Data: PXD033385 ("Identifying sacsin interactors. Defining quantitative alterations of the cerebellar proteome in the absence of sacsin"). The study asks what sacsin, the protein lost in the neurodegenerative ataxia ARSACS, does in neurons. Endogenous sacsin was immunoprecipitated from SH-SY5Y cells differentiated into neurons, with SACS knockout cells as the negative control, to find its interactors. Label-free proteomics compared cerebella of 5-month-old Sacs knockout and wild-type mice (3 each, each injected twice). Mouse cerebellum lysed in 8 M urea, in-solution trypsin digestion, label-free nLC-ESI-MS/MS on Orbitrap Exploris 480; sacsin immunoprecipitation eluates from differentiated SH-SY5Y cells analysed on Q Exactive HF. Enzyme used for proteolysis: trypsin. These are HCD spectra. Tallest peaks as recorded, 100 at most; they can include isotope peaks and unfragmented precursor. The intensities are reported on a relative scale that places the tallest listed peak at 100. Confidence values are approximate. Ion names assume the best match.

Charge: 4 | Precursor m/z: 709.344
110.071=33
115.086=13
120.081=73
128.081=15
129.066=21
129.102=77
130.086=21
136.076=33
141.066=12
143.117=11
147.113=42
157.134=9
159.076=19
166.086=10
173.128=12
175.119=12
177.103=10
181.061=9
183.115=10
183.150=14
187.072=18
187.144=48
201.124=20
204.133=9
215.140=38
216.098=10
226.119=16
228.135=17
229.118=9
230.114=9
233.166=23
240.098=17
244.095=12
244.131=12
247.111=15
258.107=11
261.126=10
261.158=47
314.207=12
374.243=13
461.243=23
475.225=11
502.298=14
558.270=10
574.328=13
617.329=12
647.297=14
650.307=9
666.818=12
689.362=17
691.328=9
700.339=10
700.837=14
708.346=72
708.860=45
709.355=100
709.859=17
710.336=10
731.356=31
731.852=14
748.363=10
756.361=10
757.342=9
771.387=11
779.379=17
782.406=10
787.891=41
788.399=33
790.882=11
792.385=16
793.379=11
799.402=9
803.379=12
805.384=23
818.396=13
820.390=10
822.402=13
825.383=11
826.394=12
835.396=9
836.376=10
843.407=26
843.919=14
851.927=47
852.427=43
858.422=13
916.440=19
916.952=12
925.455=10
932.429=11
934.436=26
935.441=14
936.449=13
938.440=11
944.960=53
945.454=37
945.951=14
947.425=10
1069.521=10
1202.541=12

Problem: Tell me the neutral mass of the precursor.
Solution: It comes to 2833.347 Da, via (m/z − 1.00728) × 4.

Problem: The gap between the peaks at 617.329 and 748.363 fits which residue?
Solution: Spacing 131.034 -> methionine (M), residue mass 131.040.

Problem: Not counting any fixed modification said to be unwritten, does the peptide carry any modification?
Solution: Yes, specifically oxidation on M4.

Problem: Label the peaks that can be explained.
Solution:
y1-H2O+: 129.102
y1-NH3+: 130.086
y1+: 147.113
a2+: 187.144
b2+: 215.140
y2-NH3+: 244.131
y2+: 261.158
b3+: 314.207
y3+: 374.243
b4+: 461.243
int VM(+15.99)LD: 475.225
y4+: 502.298
b5+: 574.328
y5+: 617.329
b6+: 689.362
y12++: 731.356
y12++ M+1: 731.852
y6+: 748.363
y13-NH3++: 779.379
y13++: 787.891
y13++ M+1: 788.399
y7+: 805.384
b7+: 818.396
y14-NH3++: 843.407
y14++: 851.927
y14++ M+1: 852.427
y15++: 916.440
y8+: 934.436
y8+ M+1: 935.441
y8+ M+2: 936.449
y16++: 944.960
parent+++: 945.454

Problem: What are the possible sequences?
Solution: TLVM(+15.99)LDEQGEQLERIEEGMDQINK [confident]

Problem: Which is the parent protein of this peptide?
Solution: Synaptosomal-associated protein 25 (SNAP25, P60880, Homo sapiens), residues 46 to 69.